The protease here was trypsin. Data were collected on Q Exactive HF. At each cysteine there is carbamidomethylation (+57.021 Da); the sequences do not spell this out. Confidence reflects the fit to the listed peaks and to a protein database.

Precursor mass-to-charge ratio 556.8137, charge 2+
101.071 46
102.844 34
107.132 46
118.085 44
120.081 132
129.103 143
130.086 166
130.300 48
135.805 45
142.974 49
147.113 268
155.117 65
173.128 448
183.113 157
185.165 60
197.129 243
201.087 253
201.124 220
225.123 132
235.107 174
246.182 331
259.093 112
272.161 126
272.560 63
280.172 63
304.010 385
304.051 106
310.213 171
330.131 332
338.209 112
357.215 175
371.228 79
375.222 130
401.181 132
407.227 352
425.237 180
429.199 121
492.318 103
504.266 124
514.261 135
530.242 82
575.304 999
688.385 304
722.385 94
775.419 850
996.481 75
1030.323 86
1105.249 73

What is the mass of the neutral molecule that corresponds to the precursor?
Take the m/z, subtract 1.00728, multiply what remains by 2, and you get 1111.613 Da.

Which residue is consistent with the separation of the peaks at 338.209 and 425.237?
The gap is 87.028, which matches serine (S), residue mass 87.032.

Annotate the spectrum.
147.113 is y1 +K | 246.182 is y2 +V | 375.222 is y3 +E | 504.266 is y4 +E | 575.304 is y5 +A | 688.385 is y6 +I | 775.419 is y7 +S | 225.123 is b2 +[Gln->pyro-Glu]-QL | 338.209 is b3 +I | 425.237 is b4 +S | 129.103 is y1-H2O | 130.086 is y1-NH3 | 357.215 is y3-H2O | 407.227 is b4-H2O | 197.129 is a2 | 310.213 is a3 | 173.128 is int IS-CO | 183.113 is int IS-H2O | 201.087 is int AE | 201.124 is int IS | 259.093 is int EE | 272.161 is int SIA | 330.131 is int AEE | 429.199 is int AEEV | 101.071 is Q immonium

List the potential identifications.
[Gln->pyro-Glu]-QLISIAEEVK (99%)

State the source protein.
Transcription termination factor Rho (rho, A0AAI8QH47), residues 26 to 35.

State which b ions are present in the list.
b2, b3 and b4.

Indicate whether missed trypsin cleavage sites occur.
None were missed.

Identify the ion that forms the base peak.
The peak at m/z 575.304 is assigned to y5, which represents the last 5 residues (AEEVK), charge 1+.